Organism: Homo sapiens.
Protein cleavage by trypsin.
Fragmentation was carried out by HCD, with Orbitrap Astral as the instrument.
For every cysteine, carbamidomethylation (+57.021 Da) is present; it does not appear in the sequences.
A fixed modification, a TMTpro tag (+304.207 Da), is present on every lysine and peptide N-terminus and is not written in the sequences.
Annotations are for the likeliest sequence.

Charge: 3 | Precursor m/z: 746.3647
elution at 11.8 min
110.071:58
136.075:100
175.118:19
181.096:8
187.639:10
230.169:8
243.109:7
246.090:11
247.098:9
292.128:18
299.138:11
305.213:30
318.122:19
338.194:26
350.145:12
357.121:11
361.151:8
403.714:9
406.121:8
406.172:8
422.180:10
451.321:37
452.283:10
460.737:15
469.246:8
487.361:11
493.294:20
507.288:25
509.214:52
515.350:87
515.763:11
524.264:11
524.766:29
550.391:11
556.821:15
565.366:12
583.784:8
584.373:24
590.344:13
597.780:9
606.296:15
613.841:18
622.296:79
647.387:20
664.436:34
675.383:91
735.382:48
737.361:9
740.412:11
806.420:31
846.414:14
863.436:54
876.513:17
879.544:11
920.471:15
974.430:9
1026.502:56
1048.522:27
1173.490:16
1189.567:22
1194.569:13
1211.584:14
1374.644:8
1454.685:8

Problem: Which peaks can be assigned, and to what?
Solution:
| m/z | ion |
|---|---|
| 175.12 | y1 +R |
| 422.18 | y3 +SC |
| 509.21 | y4 +S |
| 622.30 | y5 +L |
| 735.38 | y6 +I |
| 863.44 | y7 +Q |
| 1026.50 | y8 +Y |
| 1189.57 | y9 +Y |
| 515.35 | b2 +PL |
| 675.38 | b3 +C |
| 806.42 | b4 +M |
| 920.47 | b5 +N |
| 1048.52 | b6 +Q |
| 1211.58 | b7 +Y |
| 1374.64 | b8 +Y |
| 318.12 | y2-NH3 |
| 846.41 | y7-NH3 |
| 1194.57 | b7-NH3 |
| 647.39 | a3 |
| 243.11 | int. NQ |
| 246.09 | int. MN |
| 292.13 | int. QY |
| 406.12 | int. CMN |
| 406.17 | int. NQY |
| 136.08 | immonium Y |
| 305.21 | cleaved tag |

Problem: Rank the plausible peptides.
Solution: PLCMNQYYQILSSCR - very strong

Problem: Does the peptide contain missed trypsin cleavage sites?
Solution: It has none.

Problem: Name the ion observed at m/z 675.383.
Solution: The peak at m/z 675.383 belongs to b3, i.e. the first 3 residues (PLC), charge 1+.